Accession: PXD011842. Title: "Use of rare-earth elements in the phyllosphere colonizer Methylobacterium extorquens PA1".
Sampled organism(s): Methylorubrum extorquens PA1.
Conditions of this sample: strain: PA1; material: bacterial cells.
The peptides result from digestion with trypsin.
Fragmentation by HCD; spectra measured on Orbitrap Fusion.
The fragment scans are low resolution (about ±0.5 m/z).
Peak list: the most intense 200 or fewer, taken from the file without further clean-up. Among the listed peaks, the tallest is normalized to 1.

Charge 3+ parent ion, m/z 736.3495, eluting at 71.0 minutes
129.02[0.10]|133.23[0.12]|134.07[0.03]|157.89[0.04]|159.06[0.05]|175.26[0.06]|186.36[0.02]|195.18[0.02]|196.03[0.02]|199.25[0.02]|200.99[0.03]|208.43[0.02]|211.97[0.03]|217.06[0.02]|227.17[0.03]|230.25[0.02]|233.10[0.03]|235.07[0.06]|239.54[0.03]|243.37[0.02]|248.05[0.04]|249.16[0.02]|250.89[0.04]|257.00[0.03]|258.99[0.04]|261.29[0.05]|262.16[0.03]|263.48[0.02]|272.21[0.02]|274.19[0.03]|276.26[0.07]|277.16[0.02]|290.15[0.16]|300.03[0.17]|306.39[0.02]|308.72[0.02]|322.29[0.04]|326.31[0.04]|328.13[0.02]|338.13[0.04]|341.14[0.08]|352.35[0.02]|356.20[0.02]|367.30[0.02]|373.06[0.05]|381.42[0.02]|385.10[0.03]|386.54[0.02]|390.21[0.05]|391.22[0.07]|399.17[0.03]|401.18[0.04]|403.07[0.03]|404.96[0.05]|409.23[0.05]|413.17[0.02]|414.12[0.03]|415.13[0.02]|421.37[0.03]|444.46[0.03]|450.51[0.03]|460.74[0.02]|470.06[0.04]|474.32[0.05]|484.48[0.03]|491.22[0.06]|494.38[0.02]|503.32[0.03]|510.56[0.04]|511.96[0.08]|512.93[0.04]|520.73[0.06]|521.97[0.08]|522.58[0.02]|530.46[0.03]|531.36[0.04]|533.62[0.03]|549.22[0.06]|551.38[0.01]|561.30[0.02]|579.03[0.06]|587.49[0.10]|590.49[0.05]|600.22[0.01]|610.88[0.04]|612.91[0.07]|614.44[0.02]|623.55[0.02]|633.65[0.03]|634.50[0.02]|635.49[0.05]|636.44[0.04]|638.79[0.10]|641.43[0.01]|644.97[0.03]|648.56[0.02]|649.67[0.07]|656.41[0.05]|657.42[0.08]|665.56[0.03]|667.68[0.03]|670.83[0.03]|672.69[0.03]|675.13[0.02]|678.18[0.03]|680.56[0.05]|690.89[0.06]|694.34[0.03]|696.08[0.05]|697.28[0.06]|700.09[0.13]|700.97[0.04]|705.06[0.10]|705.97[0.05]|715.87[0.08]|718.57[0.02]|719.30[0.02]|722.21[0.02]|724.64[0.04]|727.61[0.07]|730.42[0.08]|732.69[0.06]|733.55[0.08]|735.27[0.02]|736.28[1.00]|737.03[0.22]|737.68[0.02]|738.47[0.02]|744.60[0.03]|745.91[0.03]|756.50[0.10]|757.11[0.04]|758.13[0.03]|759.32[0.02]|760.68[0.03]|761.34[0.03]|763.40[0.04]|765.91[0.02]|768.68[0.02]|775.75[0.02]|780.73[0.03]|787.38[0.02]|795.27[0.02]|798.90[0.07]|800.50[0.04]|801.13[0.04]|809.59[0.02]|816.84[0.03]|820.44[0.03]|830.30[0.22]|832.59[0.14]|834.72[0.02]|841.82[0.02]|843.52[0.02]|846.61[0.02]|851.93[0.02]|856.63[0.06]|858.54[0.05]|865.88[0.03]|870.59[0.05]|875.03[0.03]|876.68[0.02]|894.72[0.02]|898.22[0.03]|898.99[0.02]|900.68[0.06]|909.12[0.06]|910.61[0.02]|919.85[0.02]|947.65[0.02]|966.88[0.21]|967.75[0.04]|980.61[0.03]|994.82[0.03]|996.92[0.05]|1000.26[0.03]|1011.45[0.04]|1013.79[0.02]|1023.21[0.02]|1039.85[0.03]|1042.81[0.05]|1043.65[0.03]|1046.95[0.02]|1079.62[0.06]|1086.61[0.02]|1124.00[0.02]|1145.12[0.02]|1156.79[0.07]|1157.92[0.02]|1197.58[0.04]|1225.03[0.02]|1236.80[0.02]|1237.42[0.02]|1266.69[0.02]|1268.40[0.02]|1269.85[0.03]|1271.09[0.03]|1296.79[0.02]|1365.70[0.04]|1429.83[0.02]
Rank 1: DC[Carbamidomethyl]DGTM[Oxidation]LEINPLVVTKDDR, probability 99%
Modified residues: carbamidomethylation on C2 and oxidation on M6; Molecular formula: C90H151N25O35S2; Monoisotopic mass: 2206.0246 Da; Precursor error: +0.9 ppm; Backbone bonds with an ion: 13 of 18; From protein: Succinate--CoA ligase [ADP-forming] subunit beta (mtkA, A0A1S1P402); Position in protein: 190-208; Species: Methylorubrum extorquens; Observed mass: 2206.027 Da
Peak assignments: y1 (175.26), b2 (276.26), y2 (290.15), y6++ (367.30), b3 (391.22), y9++ (521.97), b5 (549.22), y10++ (579.03), y15+++ (587.49), y11++ (635.49), y12++ (700.09), prec-H2O+++ (730.42), y6 (733.55), y13++ (756.50), b7 (809.59), y14++ (830.30), y7 (832.59), y16++ (909.12), y17++ (966.88), y9 (1042.81), y9 isotope (1043.65), y10 (1156.79), y10 isotope (1157.92), y11 (1269.85)